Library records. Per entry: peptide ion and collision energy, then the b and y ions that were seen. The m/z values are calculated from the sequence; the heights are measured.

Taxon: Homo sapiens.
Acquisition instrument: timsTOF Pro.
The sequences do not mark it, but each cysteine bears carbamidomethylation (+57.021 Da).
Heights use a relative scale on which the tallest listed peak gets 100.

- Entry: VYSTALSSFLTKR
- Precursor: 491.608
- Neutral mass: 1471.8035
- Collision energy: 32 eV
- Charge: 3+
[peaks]
263.139|42 b2;
303.214|33 y2;
404.262|29 y3;
476.285|46 y8++;
517.346|38 y4;
664.414|100 y5;
722.372|32 b7;
751.446|35 y6;
838.478|62 y7;
951.562|21 y8;
1022.599|32 y9;
1123.647|22 y10

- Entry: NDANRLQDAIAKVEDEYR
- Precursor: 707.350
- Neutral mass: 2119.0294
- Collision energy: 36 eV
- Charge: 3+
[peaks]
338.182|40 y2;
505.251|84 y8++;
597.312|72 y10++;
684.342|21 b6;
705.378|11 b13++;
711.294|47 y5;
810.363|58 y6;
927.428|21 b8;
938.458|86 y7;
945.987|73 y16++;
998.465|73 b9;
1009.495|100 y8;
1111.549|60 b10

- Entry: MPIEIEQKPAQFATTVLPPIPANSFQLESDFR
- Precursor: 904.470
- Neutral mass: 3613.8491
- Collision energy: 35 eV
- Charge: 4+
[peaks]
471.227|31 b4;
521.254|67 y8++;
524.246|49 y4;
633.332|74 b11++;
653.289|46 y5;
705.836|86 y12++;
706.866|82 b12++;
713.354|70 b6;
766.373|39 y6;
792.908|52 b14++;
841.412|49 b7;
843.432|46 b15++;
859.431|100 y15++;
892.966|56 b16++;
894.432|31 y7;
949.508|74 b17++;
1041.500|55 y8;
1066.555|6 y19++;
1066.560|52 b9;
1103.103|59 b20++;
1128.532|45 y9;
1137.597|61 b10;
1242.575|6 y10;
1313.612|12 y11;
1410.665|8 y12;
1584.809|6 b14

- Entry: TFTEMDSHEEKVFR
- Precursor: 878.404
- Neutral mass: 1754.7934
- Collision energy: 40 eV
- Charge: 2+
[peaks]
249.123|100 b2;
421.256|79 y3;
549.351|39 y4;
678.393|89 y5;
807.436|22 y6;
944.495|88 y7;
1031.527|49 y8;
1207.457|55 b10;
1335.552|47 b11

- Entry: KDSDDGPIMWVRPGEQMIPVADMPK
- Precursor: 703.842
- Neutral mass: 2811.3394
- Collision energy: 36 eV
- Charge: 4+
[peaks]
244.129|50 b2;
358.148|57 b7++;
375.206|52 y3;
379.199|55 y7++;
435.741|44 y8++;
490.233|40 y4;
561.215|41 b5;
561.270|20 y5;
573.250|4 b10++;
618.237|24 b6;
660.339|28 y6;
700.835|57 b12++;
715.289|37 b7;
757.391|100 y7;
828.373|49 b8;
834.434|30 y15++;
842.393|30 b15++;
906.423|65 b16++;
927.474|19 y16++;
959.414|36 b9;
971.943|48 b17++;
992.994|33 y17++;
1028.485|44 b18++;
1145.493|10 b10

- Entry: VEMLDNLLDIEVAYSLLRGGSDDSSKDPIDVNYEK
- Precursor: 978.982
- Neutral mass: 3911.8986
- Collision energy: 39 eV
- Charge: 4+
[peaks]
229.118|100 b2;
360.159|86 b3;
439.219|94 y3;
588.270|63 b5;
652.330|79 y5;
702.313|10 b6;
755.357|92 y13++;
815.397|63 b7;
928.481|58 b8;
1043.508|59 b9;
1104.543|87 y20++;
1156.592|28 b10

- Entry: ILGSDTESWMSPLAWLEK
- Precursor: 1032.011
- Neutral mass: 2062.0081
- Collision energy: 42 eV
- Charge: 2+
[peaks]
276.155|64 y2;
284.197|57 b3;
371.229|65 b4;
389.239|100 y3;
486.256|64 b5;
575.319|71 y4;
587.304|56 b6;
646.356|7 y5;
716.346|50 b7;
759.440|43 y6;
803.378|64 b8;
856.493|99 y7;
943.525|61 y8;
989.457|70 b9;
1074.565|73 y9;
1120.498|26 b10;
1207.530|43 b11;
1260.645|32 y10;
1347.677|32 y11

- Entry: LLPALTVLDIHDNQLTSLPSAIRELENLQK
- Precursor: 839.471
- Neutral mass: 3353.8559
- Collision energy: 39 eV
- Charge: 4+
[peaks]
508.349|56 b5;
699.391|61 y12++;
755.933|81 y13++;
849.973|75 y15++;
879.493|71 b16++;
979.552|42 b18++;
1027.566|83 y18++;
1028.078|100 b19++;
1085.079|84 y19++;
1163.654|34 b22++;
1324.206|38 y23++;
1373.740|35 y24++

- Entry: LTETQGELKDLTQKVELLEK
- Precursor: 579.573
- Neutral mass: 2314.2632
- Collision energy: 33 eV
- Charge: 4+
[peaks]
276.155|100 y2;
389.239|57 y3;
502.324|46 y4;
722.424|69 y12++;
730.435|53 y6;
793.425|73 b14++;
858.529|75 y7;
871.999|43 y15++;
986.552|8 y17++